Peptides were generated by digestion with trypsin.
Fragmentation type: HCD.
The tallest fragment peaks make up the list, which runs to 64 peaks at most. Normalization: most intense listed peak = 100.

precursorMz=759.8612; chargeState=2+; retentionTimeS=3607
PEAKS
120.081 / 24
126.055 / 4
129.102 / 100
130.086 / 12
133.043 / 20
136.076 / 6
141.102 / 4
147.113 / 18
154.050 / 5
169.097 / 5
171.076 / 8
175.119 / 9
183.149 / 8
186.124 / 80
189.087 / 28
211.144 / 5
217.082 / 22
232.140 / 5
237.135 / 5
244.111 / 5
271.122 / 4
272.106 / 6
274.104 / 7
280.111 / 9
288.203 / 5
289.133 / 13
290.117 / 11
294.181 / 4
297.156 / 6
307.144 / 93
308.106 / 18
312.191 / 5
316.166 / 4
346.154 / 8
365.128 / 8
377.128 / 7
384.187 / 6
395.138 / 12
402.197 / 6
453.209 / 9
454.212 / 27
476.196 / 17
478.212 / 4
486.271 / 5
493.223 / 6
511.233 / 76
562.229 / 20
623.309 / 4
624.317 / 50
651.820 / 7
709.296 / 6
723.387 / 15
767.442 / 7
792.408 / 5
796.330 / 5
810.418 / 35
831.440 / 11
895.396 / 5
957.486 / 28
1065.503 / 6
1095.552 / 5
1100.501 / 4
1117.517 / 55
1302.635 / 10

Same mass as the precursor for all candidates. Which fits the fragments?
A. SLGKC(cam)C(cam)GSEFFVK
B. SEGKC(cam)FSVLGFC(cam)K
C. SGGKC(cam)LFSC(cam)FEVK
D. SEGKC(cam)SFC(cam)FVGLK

Option B. How many b and y ions match? 1 for A, 20 for B, 1 for C and 12 for D.

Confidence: 0.99
Peak assignments:
129.102	y1-H2O
307.144	y2
186.124	int. GK
511.233	y4
1117.517	y9
624.317	y5
810.418	y7
189.087	a2
957.486	y8
454.212	y3
120.081	imm. F
217.082	b2
562.229	b5
133.043	imm. C(cam)
147.113	y1
308.106	int. C(cam)F
723.387	y6
289.133	y2-H2O
395.138	int. C(cam)FS
130.086	y1-NH3
290.117	y2-NH3
1302.635	y11
280.111	int. C(cam)F-CO
346.154	int. GKC(cam)
365.128	int. GFC(cam)
651.820	y11^2+
274.104	b3
377.128	int. C(cam)FS-H2O
709.296	b6
402.197	b4
1065.503	b10
384.187	b4-H2O
493.223	y4-H2O
796.330	b7
792.408	y7-H2O
895.396	b8
623.309	y10^2+
478.212	int. LGFC(cam)